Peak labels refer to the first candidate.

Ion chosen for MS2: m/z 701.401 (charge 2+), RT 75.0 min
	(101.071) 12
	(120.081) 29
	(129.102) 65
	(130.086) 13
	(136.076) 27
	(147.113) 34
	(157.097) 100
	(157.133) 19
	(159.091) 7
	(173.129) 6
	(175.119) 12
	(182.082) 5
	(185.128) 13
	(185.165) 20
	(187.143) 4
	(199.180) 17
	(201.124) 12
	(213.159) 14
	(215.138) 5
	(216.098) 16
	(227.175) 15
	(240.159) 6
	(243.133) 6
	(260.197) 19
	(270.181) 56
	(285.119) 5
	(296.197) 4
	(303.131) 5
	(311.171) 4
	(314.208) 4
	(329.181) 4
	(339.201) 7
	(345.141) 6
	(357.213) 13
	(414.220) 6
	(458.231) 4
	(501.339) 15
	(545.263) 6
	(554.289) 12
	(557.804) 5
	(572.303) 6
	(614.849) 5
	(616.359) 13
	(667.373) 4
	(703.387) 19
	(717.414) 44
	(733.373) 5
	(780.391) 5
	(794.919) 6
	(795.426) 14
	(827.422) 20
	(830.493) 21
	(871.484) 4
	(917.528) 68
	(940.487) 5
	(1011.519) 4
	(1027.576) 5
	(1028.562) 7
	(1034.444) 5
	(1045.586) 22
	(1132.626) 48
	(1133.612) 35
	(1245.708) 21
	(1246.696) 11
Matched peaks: 147.113 -> y1 +K; 260.197 -> y2 +I; 501.339 -> y4 +QI; 717.414 -> y6 +TD; 830.493 -> y7 +L; 917.528 -> y8 +S; 1045.586 -> y9 +Q; 1132.626 -> y10 +S; 1245.708 -> y11 +L; 157.097 -> b1 +[Carbamyl]-I; 270.181 -> b2 +L; 357.213 -> b3 +S; 572.303 -> b5 +QS; 130.086 -> y1-17; 1027.576 -> y9-18; 1028.562 -> y9-17; 557.804 -> y10-18(2+); 339.201 -> b3-18; 554.289 -> b5-18; 667.373 -> b6-18; 1011.519 -> b9-18; 129.102 -> a1; 173.129 -> internal LS-28; 187.143 -> internal LT-28; 199.180 -> internal II-28; 201.124 -> internal LS; 215.138 -> internal LT; 216.098 -> internal SQ; 227.175 -> internal II; 285.119 -> internal SQS-18; 303.131 -> internal SQS; 311.171 -> internal LSQ-18; 329.181 -> internal LSQ; 345.141 -> internal TDQ; 101.071 -> immonium Q
Interpretation: [Carbamyl]-ILSQSLTDQIIK - 85%
Monoisotopic mass: 1400.7875 Da; Intensity explained: 68%; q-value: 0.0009; Organism: Synechocystis sp.; Order taken from the database: T7-D8, Q9-I10

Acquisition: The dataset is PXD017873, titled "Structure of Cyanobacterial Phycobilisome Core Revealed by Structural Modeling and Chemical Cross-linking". The origin of the sample is Synechocystis sp. PCC 6803 substr. GT-S. Experimental condition: treatment: BS3 chemical cross-linking. Enzyme: trypsin. The spectra were recorded on Q Exactive HF.